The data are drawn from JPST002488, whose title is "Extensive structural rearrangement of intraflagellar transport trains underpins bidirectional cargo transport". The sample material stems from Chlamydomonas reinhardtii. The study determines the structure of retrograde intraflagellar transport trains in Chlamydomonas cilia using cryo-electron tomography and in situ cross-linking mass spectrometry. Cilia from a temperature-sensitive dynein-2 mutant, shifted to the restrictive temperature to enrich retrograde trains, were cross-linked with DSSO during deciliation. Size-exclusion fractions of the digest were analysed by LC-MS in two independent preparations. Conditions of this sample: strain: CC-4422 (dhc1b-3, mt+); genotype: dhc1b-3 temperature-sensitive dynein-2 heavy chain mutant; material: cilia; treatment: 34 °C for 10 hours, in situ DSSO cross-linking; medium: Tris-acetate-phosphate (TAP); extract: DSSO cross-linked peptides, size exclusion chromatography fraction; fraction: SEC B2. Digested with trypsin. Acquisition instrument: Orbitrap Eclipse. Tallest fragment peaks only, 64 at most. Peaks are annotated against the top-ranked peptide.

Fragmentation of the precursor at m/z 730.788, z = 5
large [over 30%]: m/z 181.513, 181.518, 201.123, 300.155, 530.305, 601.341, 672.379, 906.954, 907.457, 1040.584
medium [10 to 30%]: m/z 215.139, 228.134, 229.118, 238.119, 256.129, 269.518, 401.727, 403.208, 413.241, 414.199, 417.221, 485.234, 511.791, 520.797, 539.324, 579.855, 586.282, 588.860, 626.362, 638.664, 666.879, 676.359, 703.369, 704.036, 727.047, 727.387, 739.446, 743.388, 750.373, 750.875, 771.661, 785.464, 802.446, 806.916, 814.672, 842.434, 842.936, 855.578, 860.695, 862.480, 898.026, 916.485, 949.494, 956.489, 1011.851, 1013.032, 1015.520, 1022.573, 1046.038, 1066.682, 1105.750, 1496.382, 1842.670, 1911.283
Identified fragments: 417.221 is y_3+ +NQR, 530.305 is y_4+ +I, 601.341 is y_5+ +A, 672.379 is y_6+ +A, 785.464 is y_7+ +L, 1040.584 is y_10+ +PGT, 520.797 is y_10++, 727.387 is y_14++, 229.118 is b_2+ +VE, 300.155 is b_3+ +A, 413.241 is b_4+ +L, 750.373 is b_14++, 806.916 is b_15++ +L, 842.434 is b_16++ +A, 906.954 is b_17++ +E, 956.489 is b_18++ +V, 1013.032 is b_19++ +L, 1022.573 is y_10-H2O+, 511.791 is y_10-H2O++, 201.123 is a_2+, 215.139 is int LT, 228.134 is int NL, 238.119 is int PGT-H2O, 256.129 is int PGT, 414.199 is int ANLD, 750.875 is b_14++ isotope, 842.936 is b_16++ isotope, 907.457 is b_17++ isotope
Interpretation: VEALGEALEMKEAQLAEVLTAANLDPGTLAAINQR
Match confidence: 0.90
Modifications: none
Molecular formula: C157H265N43O54S
Theoretical neutral mass: 3648.9033 Da
Matched intensity: 57%
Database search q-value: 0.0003
Order not shown by the fragments: V1-E2, G5-Q14, T20-A21, A22-D25, P26-T28, N33-R35